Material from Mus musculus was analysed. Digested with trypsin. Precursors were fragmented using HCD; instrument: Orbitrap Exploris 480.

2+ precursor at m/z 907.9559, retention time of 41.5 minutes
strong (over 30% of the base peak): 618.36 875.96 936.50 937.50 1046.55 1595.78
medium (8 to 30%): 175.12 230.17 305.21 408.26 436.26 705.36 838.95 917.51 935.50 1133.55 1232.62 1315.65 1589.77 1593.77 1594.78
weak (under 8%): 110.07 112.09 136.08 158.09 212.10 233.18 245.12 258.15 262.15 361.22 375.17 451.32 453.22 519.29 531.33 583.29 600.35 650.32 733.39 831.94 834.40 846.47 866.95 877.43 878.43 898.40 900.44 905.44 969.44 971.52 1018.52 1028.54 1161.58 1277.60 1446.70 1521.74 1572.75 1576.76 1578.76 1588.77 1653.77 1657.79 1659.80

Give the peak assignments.
175.12 y1; 262.15 y2; 361.22 y3; 531.33 y5; 618.36 y6; 733.39 y7; 846.47 y8; 917.51 y9; 1046.55 y10; 1161.58 y11; 1232.62 y12; 436.26 b1; 583.29 b2; 898.40 b5; 969.44 b6; 158.09 y1-NH3; 245.12 y2-NH3; 600.35 y6-H2O; 1028.54 y10-H2O; 1315.65 y13-CH4SO; 519.29 b2-CH4SO; 705.36 b4-CH4SO; 834.40 b5-CH4SO; 905.44 b6-CH4SO; 1018.52 b7-CH4SO; 1133.55 b8-CH4SO; 1277.60 b10-CH4SO; 408.26 a1; 875.96 precursor-CH4SO²⁺; 258.15 internal-SGL; 112.09 imm(R-NH3); 305.21 whole tag

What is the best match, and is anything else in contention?
[TMTpro]-MM[Oxidation]ADEALDSGLVSR (98%)

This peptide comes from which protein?
Delta(3,5)-Delta(2,4)-dienoyl-CoA isomerase, mitochondrial (Ech1, O35459), residues 231 to 244.